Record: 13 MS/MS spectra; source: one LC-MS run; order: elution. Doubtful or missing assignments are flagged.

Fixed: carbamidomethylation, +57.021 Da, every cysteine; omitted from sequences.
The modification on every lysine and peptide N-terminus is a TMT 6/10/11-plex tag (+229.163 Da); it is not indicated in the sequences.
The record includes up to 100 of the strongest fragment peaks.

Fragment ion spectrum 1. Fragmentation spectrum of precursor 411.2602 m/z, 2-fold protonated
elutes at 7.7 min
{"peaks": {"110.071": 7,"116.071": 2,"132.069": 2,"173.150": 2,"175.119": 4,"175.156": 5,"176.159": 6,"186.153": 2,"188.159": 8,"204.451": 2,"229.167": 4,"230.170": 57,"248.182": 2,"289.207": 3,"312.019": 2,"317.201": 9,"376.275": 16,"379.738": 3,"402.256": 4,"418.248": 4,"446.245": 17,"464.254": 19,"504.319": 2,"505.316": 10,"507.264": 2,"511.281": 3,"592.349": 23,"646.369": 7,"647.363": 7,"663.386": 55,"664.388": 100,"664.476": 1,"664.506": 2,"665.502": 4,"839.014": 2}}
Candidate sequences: not identified

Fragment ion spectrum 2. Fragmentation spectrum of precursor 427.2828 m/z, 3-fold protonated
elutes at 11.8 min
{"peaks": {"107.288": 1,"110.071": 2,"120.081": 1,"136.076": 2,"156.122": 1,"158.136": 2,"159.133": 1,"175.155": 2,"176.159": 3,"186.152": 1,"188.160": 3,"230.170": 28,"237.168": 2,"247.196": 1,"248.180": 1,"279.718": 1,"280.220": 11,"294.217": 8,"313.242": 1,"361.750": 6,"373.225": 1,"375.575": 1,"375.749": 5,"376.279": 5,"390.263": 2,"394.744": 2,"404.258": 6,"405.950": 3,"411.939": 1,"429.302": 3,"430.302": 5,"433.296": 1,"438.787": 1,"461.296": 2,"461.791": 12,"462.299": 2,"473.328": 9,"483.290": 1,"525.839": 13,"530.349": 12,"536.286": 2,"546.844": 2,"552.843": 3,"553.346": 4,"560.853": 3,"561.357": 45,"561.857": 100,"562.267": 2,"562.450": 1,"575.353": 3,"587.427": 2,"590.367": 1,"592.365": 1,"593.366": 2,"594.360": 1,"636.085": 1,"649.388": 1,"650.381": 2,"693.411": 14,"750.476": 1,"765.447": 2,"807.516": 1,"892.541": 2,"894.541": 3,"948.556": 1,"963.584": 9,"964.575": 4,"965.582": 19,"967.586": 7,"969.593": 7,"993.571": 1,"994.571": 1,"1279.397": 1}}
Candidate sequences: unknown

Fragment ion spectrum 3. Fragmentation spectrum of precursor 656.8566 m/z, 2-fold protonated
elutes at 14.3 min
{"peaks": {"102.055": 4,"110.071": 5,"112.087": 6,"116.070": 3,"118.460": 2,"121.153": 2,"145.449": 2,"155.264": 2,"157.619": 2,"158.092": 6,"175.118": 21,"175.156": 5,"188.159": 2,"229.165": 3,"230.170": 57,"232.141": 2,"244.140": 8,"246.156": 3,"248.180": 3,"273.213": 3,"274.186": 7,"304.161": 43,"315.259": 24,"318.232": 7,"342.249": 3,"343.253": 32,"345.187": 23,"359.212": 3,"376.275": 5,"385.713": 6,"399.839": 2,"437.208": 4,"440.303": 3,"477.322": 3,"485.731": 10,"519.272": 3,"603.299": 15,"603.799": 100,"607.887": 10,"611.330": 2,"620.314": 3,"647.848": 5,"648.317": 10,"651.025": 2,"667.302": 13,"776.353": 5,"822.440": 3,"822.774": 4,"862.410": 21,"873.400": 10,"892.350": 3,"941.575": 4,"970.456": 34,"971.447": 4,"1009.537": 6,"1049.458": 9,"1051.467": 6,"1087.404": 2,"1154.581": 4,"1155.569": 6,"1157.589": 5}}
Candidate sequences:
#1 LPPGTGAADER, probability 0.65
Annotation:
- E immonium, 102.055
- R-NH3 immonium, 112.087
- y1-NH3+, 158.092
- y1+, 175.118
- intact tag, 230.170
- y2+, 304.161
- a1+, 315.259
- b1+, 343.253
- y9++, 437.208
- b2+, 440.303
- y10++, 485.731
- p-H2O++, 647.848
- y8+, 776.353
- y9+, 873.400
- y10+, 970.456
- b9+, 1009.537

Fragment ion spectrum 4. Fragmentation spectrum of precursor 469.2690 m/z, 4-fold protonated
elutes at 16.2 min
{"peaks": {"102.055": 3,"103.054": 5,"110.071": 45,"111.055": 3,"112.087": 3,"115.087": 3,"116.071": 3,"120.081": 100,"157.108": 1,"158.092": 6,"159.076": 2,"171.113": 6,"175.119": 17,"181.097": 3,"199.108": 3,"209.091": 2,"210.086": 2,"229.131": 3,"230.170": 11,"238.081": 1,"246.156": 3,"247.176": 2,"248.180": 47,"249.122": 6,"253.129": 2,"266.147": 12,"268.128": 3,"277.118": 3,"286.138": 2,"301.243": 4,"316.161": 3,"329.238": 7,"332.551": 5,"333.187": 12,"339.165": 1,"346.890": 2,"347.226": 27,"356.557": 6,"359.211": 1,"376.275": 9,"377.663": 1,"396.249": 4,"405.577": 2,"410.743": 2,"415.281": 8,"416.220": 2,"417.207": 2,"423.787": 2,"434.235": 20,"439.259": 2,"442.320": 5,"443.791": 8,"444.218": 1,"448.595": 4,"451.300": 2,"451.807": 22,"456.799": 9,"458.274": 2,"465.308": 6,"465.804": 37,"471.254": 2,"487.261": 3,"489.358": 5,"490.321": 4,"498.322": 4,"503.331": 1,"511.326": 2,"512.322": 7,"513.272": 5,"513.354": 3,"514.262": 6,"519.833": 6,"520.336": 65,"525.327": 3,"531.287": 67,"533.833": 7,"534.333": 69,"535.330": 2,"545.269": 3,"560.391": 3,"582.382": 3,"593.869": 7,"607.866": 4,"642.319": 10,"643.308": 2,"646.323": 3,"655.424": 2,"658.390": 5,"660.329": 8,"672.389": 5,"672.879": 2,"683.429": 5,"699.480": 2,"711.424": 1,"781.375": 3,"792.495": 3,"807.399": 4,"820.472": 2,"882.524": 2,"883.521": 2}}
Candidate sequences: not identified

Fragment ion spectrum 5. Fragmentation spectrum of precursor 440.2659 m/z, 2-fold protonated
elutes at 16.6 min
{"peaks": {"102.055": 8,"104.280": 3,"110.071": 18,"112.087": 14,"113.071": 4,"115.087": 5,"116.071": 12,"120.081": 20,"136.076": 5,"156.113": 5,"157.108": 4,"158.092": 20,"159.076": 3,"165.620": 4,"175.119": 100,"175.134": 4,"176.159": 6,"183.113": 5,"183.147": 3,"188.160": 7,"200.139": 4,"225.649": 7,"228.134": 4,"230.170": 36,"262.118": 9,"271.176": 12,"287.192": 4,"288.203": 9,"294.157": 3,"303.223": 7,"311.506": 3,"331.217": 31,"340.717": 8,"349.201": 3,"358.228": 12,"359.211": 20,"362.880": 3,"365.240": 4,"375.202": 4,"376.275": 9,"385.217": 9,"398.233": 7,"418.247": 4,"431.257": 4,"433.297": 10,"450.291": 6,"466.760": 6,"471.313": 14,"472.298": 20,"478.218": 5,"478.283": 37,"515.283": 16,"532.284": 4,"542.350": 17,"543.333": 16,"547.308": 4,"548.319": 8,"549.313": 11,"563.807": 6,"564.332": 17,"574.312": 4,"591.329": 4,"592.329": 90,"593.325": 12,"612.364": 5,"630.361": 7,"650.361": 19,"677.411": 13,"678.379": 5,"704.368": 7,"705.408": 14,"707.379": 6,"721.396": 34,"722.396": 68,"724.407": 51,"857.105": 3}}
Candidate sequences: unknown

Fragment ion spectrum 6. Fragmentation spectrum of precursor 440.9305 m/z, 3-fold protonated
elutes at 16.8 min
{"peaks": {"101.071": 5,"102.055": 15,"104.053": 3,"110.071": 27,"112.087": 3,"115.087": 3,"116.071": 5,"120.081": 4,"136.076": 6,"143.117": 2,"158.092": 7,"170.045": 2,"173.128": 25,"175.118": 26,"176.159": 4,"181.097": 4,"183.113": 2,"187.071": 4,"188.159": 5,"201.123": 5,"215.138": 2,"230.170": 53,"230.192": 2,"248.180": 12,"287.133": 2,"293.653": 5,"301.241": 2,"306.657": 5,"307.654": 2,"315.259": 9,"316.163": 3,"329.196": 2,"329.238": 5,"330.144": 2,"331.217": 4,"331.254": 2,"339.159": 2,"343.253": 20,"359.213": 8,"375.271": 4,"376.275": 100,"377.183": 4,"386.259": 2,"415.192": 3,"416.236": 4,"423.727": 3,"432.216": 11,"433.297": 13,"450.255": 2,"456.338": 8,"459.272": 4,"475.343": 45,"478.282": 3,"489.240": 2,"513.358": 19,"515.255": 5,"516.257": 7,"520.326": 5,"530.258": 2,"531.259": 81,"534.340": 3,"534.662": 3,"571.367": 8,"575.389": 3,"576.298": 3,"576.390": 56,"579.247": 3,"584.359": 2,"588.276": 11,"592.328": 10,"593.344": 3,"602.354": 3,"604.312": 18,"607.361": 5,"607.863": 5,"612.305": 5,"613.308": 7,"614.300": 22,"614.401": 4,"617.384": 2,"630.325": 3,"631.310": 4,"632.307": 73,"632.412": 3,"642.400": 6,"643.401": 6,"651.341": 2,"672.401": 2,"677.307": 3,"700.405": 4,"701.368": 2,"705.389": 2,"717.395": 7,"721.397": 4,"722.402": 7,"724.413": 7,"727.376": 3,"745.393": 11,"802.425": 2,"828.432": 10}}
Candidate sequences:
#1 EGDTITVK, probability 0.95
Precursor error: -0.4 ppm
Bond coverage: 7 of 7
From protein: Fatty acid binding protein 5 (FABP5, A0A1D5PPQ2)
Protein's organism: Gallus gallus
Residues whose order the peaks leave open: none
Annotation:
- E immonium, 102.055
- int TV-CO, 173.128
- int TV-H2O, 183.113
- int TV, 201.123
- int TI, 215.138
- intact tag, 230.170
- a1+, 331.217
- b1+, 359.213
- y1+, 376.275
- b2+, 416.236
- y2+, 475.343
- b3+, 531.259
- y3+, 576.390
- a4+, 604.312
- b4-H2O+, 614.300
- b4+, 632.307
- a5+, 717.395
- b5-H2O+, 727.376
- b5+, 745.393
- b6-H2O+, 828.432

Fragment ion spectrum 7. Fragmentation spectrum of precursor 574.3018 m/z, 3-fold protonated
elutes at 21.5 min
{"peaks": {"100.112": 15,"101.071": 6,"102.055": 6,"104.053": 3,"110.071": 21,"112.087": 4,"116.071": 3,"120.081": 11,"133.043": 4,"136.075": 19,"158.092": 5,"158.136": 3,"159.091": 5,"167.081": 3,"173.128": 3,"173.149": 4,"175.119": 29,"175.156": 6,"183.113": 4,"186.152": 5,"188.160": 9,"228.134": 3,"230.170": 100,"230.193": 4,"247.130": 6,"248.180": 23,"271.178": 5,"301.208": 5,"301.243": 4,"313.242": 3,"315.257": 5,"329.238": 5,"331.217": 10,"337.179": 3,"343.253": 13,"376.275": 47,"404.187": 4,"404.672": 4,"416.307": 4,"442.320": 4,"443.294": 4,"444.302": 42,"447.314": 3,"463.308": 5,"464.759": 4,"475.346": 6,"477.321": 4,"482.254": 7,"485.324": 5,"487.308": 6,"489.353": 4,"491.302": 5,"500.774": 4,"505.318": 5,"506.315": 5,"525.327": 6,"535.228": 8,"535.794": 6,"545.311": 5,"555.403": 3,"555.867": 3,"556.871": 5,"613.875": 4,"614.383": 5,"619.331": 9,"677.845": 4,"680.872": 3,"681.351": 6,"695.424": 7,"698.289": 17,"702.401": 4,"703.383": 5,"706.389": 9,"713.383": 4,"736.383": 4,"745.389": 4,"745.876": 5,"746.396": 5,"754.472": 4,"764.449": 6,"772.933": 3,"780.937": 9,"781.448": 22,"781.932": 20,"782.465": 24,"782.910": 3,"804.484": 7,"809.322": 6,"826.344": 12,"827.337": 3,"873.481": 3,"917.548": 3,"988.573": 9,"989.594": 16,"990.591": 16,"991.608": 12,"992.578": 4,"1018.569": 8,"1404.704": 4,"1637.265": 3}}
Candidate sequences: not identified

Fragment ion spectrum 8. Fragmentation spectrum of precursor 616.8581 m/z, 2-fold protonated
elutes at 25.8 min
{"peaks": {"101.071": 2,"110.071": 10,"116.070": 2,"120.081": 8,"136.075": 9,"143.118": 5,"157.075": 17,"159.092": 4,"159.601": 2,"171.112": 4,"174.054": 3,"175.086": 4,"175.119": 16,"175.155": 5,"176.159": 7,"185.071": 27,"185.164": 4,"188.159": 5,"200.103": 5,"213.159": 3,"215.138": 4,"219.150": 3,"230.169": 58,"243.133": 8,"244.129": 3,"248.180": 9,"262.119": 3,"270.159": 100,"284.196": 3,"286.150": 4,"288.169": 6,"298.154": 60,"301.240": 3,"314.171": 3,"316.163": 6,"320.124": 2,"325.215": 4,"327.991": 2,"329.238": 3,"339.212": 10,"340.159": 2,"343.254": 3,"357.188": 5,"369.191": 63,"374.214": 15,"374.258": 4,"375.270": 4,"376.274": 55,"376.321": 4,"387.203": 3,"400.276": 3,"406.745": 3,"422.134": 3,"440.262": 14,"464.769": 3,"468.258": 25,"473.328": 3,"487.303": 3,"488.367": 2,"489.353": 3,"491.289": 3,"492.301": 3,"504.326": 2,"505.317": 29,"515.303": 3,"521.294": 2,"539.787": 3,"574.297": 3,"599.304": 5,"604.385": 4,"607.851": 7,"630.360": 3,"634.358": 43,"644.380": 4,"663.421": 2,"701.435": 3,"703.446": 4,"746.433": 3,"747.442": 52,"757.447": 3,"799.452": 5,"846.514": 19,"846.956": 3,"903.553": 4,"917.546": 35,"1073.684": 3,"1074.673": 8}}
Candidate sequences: no peptide assigned

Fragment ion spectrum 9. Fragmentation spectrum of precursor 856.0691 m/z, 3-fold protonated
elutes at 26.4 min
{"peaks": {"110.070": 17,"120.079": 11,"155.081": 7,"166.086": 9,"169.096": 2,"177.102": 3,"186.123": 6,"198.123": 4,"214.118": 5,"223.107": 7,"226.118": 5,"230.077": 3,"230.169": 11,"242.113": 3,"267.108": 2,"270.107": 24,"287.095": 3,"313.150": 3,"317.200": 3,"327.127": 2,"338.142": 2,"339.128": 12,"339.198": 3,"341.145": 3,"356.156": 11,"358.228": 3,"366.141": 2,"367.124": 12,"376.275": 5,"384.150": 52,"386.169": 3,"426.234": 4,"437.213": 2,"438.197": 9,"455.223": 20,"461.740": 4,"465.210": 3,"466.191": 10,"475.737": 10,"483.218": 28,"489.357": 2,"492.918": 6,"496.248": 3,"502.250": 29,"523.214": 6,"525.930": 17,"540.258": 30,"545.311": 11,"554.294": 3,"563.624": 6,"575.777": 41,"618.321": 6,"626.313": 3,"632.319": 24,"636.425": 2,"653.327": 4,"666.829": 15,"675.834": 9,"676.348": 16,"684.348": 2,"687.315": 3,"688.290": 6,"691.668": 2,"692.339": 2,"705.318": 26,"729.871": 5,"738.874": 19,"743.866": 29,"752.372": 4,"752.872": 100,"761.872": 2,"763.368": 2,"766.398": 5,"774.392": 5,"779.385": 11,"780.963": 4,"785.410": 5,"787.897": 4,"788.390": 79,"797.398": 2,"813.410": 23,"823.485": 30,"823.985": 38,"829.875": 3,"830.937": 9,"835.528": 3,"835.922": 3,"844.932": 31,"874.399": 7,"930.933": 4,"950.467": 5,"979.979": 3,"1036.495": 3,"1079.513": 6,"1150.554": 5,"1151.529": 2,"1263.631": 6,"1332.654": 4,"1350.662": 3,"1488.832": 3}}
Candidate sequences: unassigned

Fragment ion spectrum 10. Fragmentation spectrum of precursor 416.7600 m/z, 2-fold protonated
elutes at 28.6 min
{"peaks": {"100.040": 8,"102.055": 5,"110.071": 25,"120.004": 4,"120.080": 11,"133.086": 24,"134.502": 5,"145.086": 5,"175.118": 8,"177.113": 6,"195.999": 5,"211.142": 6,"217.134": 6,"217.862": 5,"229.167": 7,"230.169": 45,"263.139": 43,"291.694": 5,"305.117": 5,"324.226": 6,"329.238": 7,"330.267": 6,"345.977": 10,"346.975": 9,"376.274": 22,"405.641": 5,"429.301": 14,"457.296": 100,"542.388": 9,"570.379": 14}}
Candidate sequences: no peptide assigned

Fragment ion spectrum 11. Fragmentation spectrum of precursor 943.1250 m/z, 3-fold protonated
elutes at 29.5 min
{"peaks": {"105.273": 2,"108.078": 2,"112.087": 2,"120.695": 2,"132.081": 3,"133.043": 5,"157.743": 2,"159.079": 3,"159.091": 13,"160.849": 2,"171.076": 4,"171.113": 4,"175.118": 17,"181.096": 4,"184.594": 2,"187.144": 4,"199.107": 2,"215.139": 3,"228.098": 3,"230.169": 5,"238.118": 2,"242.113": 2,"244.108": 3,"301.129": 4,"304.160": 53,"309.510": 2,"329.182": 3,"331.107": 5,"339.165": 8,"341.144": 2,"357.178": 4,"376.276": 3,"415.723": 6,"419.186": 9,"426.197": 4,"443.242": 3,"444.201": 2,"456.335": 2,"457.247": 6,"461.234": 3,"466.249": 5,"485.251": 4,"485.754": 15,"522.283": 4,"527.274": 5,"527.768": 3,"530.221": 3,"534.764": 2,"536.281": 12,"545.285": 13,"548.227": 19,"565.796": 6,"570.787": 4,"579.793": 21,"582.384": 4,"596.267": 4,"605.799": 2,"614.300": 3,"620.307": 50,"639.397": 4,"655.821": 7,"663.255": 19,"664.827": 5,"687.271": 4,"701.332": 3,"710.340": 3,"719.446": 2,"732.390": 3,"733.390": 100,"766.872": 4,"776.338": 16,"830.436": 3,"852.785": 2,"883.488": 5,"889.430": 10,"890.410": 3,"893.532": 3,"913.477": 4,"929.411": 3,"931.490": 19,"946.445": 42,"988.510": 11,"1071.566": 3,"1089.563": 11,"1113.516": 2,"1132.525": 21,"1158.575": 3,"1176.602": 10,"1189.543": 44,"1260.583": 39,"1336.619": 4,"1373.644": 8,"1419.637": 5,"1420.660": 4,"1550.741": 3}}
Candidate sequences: no reliable match

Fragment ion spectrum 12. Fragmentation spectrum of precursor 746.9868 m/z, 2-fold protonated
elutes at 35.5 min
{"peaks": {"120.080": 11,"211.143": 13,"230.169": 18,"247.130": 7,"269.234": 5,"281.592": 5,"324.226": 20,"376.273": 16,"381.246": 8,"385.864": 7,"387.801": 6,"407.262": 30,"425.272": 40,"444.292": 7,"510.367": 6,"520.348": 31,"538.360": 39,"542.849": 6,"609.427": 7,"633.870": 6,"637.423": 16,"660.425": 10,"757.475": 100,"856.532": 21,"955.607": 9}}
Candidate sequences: unknown

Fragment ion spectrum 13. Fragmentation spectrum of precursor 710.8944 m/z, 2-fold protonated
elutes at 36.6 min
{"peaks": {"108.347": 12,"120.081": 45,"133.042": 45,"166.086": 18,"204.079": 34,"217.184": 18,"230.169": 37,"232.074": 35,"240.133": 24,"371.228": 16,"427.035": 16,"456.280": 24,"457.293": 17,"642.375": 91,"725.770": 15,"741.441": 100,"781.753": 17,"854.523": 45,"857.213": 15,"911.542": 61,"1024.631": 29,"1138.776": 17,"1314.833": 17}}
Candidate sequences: no reliable match

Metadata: Sample origin: Gallus gallus. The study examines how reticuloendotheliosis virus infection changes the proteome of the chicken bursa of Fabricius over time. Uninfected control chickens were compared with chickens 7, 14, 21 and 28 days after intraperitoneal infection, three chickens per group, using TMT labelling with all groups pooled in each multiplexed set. Recorded for this sample: strain: specific-pathogen-free chicken; material: bursa of Fabricius; fraction: 5. Cleavage enzyme: trypsin. The measurements used Q Exactive Plus as the mass spectrometer and HCD for fragmentation.